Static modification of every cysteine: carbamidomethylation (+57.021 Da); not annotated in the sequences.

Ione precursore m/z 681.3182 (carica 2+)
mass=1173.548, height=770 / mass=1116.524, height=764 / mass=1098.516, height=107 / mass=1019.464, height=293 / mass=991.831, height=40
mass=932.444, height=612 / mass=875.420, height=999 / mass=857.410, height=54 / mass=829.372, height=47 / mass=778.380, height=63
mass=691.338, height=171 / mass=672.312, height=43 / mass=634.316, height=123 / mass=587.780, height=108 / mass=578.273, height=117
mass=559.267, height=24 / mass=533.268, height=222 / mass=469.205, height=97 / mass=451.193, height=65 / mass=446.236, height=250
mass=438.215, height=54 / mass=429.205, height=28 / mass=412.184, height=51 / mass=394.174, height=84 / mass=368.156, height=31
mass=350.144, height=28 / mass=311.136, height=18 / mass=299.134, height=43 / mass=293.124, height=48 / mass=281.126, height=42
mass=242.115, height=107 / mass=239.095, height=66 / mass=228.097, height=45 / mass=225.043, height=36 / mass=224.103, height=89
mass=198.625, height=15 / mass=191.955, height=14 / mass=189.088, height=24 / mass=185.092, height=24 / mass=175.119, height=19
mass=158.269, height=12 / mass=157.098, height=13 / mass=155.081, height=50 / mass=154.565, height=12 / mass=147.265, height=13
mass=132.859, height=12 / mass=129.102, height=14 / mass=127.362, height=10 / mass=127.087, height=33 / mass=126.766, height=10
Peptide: TSGPSGPSGTSPSSR
Probability correct: 99%
Molecular formula: C53H88N18O24 | Calculated monoisotopic mass: 1360.6219 Da | Intensity explained: 82% | Bond coverage: 9 of 14 | Specificity: one end was not made by the enzyme | Order not fixed by the main ion series: T1-S2, P4-S5, P7-S8, P12-S14
Fragment matches: y9 at 875.420; y13 at 1173.548; y12 at 1116.524; y10 at 932.444; y4 at 446.236; y5 at 533.268; y7 at 691.338; y6 at 634.316; y13-H2O^2 at 578.273; internal SGP at 242.115; y12-H2O at 1098.516; b6-H2O at 469.205; internal SGP-H2O at 224.103; y9-H2O at 857.410; y9^2 at 438.215; b5-H2O at 412.184; internal GP at 155.081; b10 at 829.372; b3-H2O at 228.097; p-H2O^2 at 672.312; internal GPSG at 299.134; internal GP-CO at 127.087; y4-NH3 at 429.205; internal PS at 185.092; b2 at 189.088; y1 at 175.119; internal PS-CO at 157.098

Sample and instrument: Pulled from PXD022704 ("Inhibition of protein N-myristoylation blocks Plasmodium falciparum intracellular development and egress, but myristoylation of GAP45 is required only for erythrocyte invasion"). Sample species: Plasmodium falciparum 3D7. Saponin-lysed parasites; YnMyr-labelled proteins clicked to AzTB biotin, neutravidin-enriched, reduced, alkylated, on-bead trypsin digested, StageTip desalted; nanoLC C18 50 cm, Q Exactive DDA HCD, label-free quantification. Recorded for this sample: strain: 3D7; material: schizont-stage parasites (saponin-lysed infected erythrocytes); treatment: vehicle (DMSO); time: 11 hours labelling, 34 to 45 hours post-invasion; medium: RPMI 1640 with Albumax II; extract: YnMyr-labelled proteins, neutravidin enriched. The peptides come from proteins digested with trypsin. The mass spectrometer was Q Exactive.